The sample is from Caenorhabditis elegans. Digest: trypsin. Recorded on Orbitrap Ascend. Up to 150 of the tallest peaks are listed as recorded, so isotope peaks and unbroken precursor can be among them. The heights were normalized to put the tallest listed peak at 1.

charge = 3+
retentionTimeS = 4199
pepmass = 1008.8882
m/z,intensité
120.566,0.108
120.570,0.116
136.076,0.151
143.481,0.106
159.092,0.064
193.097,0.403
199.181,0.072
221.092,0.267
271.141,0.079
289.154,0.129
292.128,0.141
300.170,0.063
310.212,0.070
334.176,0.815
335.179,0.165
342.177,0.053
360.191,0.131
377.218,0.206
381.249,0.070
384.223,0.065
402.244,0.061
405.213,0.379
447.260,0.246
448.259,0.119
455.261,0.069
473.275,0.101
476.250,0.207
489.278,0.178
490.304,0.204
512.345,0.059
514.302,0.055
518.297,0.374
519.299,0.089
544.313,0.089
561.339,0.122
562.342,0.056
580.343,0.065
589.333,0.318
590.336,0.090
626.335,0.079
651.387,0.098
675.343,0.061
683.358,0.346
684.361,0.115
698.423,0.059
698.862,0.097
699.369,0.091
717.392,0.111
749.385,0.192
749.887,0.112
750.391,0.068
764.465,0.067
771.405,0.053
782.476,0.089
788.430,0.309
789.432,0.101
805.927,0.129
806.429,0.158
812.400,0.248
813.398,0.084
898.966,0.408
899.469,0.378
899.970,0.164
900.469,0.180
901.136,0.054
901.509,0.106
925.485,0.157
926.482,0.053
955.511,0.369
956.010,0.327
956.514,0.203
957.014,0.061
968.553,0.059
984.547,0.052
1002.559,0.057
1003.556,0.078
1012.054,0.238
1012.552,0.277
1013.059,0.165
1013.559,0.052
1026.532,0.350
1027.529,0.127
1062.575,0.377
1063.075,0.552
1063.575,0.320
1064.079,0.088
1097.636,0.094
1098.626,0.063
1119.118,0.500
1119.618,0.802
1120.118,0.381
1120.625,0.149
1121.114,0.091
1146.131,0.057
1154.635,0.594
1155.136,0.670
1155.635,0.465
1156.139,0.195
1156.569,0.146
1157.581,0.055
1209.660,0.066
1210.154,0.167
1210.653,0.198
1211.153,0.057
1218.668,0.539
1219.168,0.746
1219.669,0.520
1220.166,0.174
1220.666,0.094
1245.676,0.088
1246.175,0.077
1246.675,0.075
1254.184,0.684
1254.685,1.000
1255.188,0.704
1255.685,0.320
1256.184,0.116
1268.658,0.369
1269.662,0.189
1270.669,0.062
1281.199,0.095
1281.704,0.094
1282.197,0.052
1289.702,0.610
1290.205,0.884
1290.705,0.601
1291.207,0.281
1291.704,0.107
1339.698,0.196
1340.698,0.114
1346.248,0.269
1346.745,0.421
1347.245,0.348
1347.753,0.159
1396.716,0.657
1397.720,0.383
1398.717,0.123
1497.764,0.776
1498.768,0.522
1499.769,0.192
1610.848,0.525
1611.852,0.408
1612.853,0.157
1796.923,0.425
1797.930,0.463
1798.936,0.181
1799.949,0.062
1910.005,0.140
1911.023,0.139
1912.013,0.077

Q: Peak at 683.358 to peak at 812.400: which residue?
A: A gap of 129.042 fits glutamate (E), residue mass 129.043.

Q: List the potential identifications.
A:
- GYILAAQALTLLWLTGALETLEGHSNLR: 99%

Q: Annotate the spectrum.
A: [(136.076, "Y immonium"), (159.092, "W immonium"), (193.097, "a_2"), (221.092, "b_2"), (271.141, "int(AAQ)"), (300.170, "int(LW)"), (334.176, "b_3"), (335.179, "b_3 isotope"), (342.177, "int(AAQA)"), (384.223, "int(LAAQ)"), (402.244, "y_3"), (447.260, "b_4"), (489.278, "y_4"), (490.304, "a_5"), (514.302, "int(TLLW)"), (518.297, "b_5"), (519.299, "b_5 isotope"), (561.339, "a_6"), (562.342, "a_6 isotope"), (589.333, "b_6"), (590.336, "b_6 isotope"), (626.335, "y_5"), (683.358, "y_6"), (684.361, "y_6 isotope"), (698.862, "y_13++"), (699.369, "y_13++ isotope"), (717.392, "b_7"), (749.385, "y_14++"), (749.887, "y_14++ isotope"), (750.391, "y_14++ 2nd isotope"), (771.405, "b_8-NH3"), (788.430, "b_8"), (789.432, "b_8 isotope"), (805.927, "y_15++"), (806.429, "y_15++ isotope"), (812.400, "y_7"), (813.398, "y_7 isotope"), (898.966, "y_16++"), (899.469, "y_16++ isotope"), (899.970, "y_16++ 2nd isotope"), (900.469, "y_16++ 3rd isotope"), (901.509, "b_9"), (925.485, "y_8"), (926.482, "y_8 isotope"), (955.511, "y_17++"), (956.010, "y_17++ isotope"), (956.514, "y_17++ 2nd isotope"), (957.014, "y_17++ 3rd isotope"), (984.547, "b_10-H2O"), (1002.559, "b_10"), (1012.054, "y_18++"), (1012.552, "y_18++ isotope"), (1013.059, "y_18++ 2nd isotope"), (1013.559, "y_18++ 3rd isotope"), (1026.532, "y_9"), (1027.529, "y_9 isotope"), (1062.575, "y_19++"), (1063.075, "y_19++ isotope"), (1063.575, "y_19++ 2nd isotope"), (1064.079, "y_19++ 3rd isotope"), (1097.636, "b_11-H2O"), (1098.626, "b_11-NH3"), (1119.118, "y_20++"), (1119.618, "y_20++ isotope"), (1120.118, "y_20++ 2nd isotope"), (1120.625, "y_20++ 3rd isotope"), (1146.131, "y_21-NH3++"), (1154.635, "y_21++"), (1155.136, "y_21++ isotope"), (1155.635, "y_21++ 2nd isotope"), (1156.139, "y_21++ 3rd isotope"), (1209.660, "y_22-H2O++"), (1210.154, "y_22-NH3++"), (1210.653, "y_22-NH3++ isotope"), (1211.153, "y_22-NH3++ 2nd isotope"), (1218.668, "y_22++"), (1219.168, "y_22++ isotope"), (1219.669, "y_22++ 2nd isotope"), (1220.166, "y_22++ 3rd isotope"), (1245.676, "y_23-NH3++"), (1246.175, "y_23-NH3++ isotope"), (1246.675, "y_23-NH3++ 2nd isotope"), (1254.184, "y_23++"), (1254.685, "y_23++ isotope"), (1255.188, "y_23++ 2nd isotope"), (1255.685, "y_23++ 3rd isotope"), (1268.658, "y_11"), (1269.662, "y_11 isotope"), (1270.669, "y_11 2nd isotope"), (1281.199, "y_24-NH3++"), (1281.704, "y_24-NH3++ isotope"), (1282.197, "y_24-NH3++ 2nd isotope"), (1289.702, "y_24++"), (1290.205, "y_24++ isotope"), (1290.705, "y_24++ 2nd isotope"), (1291.207, "y_24++ 3rd isotope"), (1339.698, "y_12"), (1340.698, "y_12 isotope"), (1346.248, "y_25++"), (1346.745, "y_25++ isotope"), (1347.245, "y_25++ 2nd isotope"), (1347.753, "y_25++ 3rd isotope"), (1396.716, "y_13"), (1397.720, "y_13 isotope"), (1398.717, "y_13 2nd isotope"), (1497.764, "y_14"), (1498.768, "y_14 isotope"), (1499.769, "y_14 2nd isotope"), (1610.848, "y_15"), (1611.852, "y_15 isotope"), (1612.853, "y_15 2nd isotope"), (1796.923, "y_16"), (1797.930, "y_16 isotope"), (1798.936, "y_16 2nd isotope"), (1799.949, "y_16 3rd isotope"), (1910.005, "y_17"), (1911.023, "y_17 isotope"), (1912.013, "y_17 2nd isotope")]

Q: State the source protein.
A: Condensin complex subunit capg-1 (capg-1, G5EFJ4), residues 405 to 432.